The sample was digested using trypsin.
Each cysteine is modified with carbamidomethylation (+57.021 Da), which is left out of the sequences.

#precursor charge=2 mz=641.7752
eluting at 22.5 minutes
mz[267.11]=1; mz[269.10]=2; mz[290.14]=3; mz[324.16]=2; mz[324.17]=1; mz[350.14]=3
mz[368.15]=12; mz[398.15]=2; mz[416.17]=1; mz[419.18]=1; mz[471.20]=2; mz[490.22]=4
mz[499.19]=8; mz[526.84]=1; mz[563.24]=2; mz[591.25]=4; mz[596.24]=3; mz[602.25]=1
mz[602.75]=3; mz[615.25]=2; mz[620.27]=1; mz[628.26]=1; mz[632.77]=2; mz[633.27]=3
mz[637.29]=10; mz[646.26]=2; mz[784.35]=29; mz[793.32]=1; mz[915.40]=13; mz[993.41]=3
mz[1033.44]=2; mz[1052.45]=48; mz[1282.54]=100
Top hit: TEHMFFDEAR
Match confidence: firm, 99%
Mods: none
Precursor mass error: -7.0 ppm
Intensity explained: 92%
Bonds covered: 6 of 9
Matched peaks:
1282.54,prec
1052.45,y8
784.35,y6
915.40,y7
368.15,b3
637.29,y5
499.19,b4
591.25,y9^2+
490.22,y4
633.27,prec-NH3^2+
350.14,b3-H2O
646.26,b5
398.15,internal EHM
632.77,prec-H2O^2+
269.10,internal HM
563.24,internal HMFF
471.20,a4
267.11,internal EH
416.17,internal HMF
620.27,y5-NH3
793.32,b6